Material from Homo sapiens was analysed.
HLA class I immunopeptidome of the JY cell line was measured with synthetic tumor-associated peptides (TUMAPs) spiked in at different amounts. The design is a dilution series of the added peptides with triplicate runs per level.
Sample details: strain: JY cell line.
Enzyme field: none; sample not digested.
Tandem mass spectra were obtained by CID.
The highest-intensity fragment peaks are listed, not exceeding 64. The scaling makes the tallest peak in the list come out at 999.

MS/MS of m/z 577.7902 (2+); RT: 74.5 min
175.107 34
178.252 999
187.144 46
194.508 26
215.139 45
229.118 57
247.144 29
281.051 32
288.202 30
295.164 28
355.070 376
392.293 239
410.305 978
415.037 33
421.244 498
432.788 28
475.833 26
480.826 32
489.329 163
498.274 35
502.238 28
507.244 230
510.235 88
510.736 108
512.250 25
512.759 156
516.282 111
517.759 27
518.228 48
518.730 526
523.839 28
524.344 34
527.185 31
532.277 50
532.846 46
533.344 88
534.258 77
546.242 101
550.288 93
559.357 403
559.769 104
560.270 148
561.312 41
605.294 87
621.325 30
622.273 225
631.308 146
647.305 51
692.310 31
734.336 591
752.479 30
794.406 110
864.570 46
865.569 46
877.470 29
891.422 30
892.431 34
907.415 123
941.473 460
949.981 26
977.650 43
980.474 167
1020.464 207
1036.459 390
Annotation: 175.11 y2 +GV; 421.24 y4 +FV; 550.29 y5 +E; 621.33 y6 +A; 534.26 b4; 605.29 b5 +A; 734.34 b6 +E; 980.47 b8 +FV; 532.28 y5-H2O; 1020.46 b9-NH3
Likeliest peptide: YQLEAEFVGV
Match confidence: fairly high, 90%
Lower-ranked matches: -
PTMs: none
Chemical formula: C54H79N11O17
Monoisotopic mass: 1153.5655 Da
Precursor error: +0.3 ppm
Bond coverage: 4 of 9
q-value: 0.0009
Source protein: RNA-binding protein NOB1 (NOB1, Q9ULX3)
Order not fixed by the main ion series: Y1-E4, F7-V8, G9-V10